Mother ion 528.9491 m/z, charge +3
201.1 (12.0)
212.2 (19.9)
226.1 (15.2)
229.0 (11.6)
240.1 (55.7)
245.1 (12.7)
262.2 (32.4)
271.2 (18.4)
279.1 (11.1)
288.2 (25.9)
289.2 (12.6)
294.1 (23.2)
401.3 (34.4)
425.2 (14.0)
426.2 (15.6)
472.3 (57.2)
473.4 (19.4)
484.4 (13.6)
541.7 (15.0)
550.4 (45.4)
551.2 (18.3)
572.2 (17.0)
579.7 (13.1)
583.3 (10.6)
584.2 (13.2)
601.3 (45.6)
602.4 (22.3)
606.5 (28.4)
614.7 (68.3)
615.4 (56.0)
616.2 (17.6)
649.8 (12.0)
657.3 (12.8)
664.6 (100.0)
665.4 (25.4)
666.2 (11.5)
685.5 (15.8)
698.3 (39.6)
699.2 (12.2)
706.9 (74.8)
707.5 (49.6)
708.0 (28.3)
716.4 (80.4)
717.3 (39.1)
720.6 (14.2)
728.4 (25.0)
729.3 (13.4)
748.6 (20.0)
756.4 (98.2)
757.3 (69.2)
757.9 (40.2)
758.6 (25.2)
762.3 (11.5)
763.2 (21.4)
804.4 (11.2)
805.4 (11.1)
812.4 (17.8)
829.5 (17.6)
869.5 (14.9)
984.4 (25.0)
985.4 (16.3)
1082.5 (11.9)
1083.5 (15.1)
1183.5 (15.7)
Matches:
- ATNRPSELDEAILR - 0.99
Chemical formula: C66H113N21O24; Theoretical neutral mass: 1583.8267 Da; Observed mass: 1583.825 Da; Residues whose order the peaks leave open: A1-T2, N3-E7, L13-R14
Peak assignments:
ion	m/z
y2	288.2
y3	401.3
b4-18	425.2
b4-17 or b8-18^2	426.2
y4	472.3
y4+i	473.4
y5-18	583.3
y5	601.3
y5+i	602.4
y11^2 or b12^2	649.8
y12^2	706.9
y6	716.4
y6+i	717.3
y13-18^2	748.6
b7	756.4
y7-17	812.4
y7	829.5
b8	869.5
b9	984.4
b9+i	985.4

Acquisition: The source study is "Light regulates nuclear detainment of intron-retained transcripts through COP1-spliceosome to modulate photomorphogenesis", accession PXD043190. Origin (species): Arabidopsis thaliana. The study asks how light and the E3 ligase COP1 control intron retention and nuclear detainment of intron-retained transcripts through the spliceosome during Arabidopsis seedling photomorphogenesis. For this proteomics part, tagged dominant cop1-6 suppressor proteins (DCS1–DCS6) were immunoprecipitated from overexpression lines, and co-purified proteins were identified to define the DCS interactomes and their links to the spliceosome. The sample: genotype: DCS6 overexpression (YFP tag); treatment: immunoprecipitation bait DCS6 (YFP tag). Proteins were proteolysed with trypsin. Instrument: Orbitrap Fusion (fragmentation by HCD). Fragment m/z values are accurate only to about 0.5.